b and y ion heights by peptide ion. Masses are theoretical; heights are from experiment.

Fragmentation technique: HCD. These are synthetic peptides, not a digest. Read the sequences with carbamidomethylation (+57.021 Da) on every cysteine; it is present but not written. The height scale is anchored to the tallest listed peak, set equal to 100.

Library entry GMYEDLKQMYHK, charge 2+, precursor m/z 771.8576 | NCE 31
147.113 34 y1
189.069 37 b2
284.172 88 y2
352.133 48 b3
417.718 3 y6++
447.235 37 y3
474.260 10 y7++
481.175 13 b4
483.223 2 b8++
531.774 17 y8++
578.276 48 y4
596.202 23 b5
596.295 27 y9++
677.827 100 y10++
698.805 29 b11++
706.334 59 y5
709.286 26 b6
743.347 20 y11++
834.429 83 y6
837.381 5 b7
947.513 50 y7
965.440 27 b8
1062.540 78 y8
1096.480 26 b9
1191.583 53 y9
1259.543 44 b10
1354.646 39 y10
1396.602 14 b11

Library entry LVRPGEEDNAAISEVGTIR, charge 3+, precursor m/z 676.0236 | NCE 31
175.119 8 y1
213.160 3 b2
273.174 1 y5++
288.203 3 y2
369.261 12 b3
381.211 1 y7++
389.251 3 y3
391.214 1 b7++
437.753 1 y8++
446.272 28 y4
448.727 2 b8++
505.749 21 b9++
523.335 1 b5
541.267 41 b10++
545.341 31 y5
576.786 17 b11++
633.328 4 b12++
652.378 5 b6
674.383 19 y6
676.844 2 b13++
741.365 1 b14++
761.415 100 y7
781.420 4 b7
790.899 1 b15++
829.405 1 y16++
874.499 43 y8
896.447 15 b8
907.456 2 y17++
945.536 22 y9
956.990 1 y18++
1010.490 12 b9
1016.573 3 y10
1081.527 10 b10
1130.616 1 y11
1152.564 33 b11
1245.643 1 y12
1265.648 3 b12
1352.680 1 b13
1481.723 1 b14

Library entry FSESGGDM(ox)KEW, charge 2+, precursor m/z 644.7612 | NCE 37
205.097 67 y1
235.108 100 b2
334.140 9 y2
364.150 10 b3
391.163 23 y6++
419.674 6 y7++
451.182 9 b4
462.235 96 y3
609.270 44 y4
680.252 9 b7
724.297 16 y5
781.319 19 y6
838.340 38 y7
925.372 47 y8
1054.415 10 y9
1141.447 17 y10